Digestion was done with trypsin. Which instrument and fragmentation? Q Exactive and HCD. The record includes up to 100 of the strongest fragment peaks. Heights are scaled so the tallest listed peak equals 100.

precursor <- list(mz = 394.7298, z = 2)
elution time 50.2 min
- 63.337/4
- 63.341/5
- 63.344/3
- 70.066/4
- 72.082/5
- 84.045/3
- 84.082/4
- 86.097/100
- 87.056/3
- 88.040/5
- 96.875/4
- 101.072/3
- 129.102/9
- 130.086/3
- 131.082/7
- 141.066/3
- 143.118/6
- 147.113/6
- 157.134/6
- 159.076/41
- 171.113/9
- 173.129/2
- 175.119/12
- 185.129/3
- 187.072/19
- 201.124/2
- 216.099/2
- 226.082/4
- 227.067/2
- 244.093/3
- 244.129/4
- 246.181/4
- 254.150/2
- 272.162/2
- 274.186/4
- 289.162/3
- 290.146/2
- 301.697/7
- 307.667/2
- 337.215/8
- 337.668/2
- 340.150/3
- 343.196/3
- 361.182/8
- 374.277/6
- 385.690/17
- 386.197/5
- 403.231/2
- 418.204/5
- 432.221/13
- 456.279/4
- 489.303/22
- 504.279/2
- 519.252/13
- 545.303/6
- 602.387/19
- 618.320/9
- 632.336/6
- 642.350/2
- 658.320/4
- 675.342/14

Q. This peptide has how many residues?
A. A total of 7 residues.

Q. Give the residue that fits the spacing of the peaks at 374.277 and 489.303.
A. The two peaks differ by 115.026; this matches aspartate (D), residue mass 115.027.

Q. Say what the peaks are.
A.
y1 +K: 147.113
y2 +V: 246.181
y3 +K: 374.277
y4 +D: 489.303
y5 +I: 602.387
y5(2+): 301.697
y6(2+) +A: 337.215
b2 +DA: 187.072
b6: 642.350
y1-18: 129.102
y1-17: 130.086
a1: 88.040
a2: 159.076
a3: 272.162
AI-28 internal: 157.134
AI internal: 185.129
DK internal: 244.129
DKV internal: 343.196
IDKV internal: 456.279
Imm-V: 72.082
Imm-K-17: 84.082
Imm-L/I: 86.097

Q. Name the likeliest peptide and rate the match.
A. DAIDKVK (high)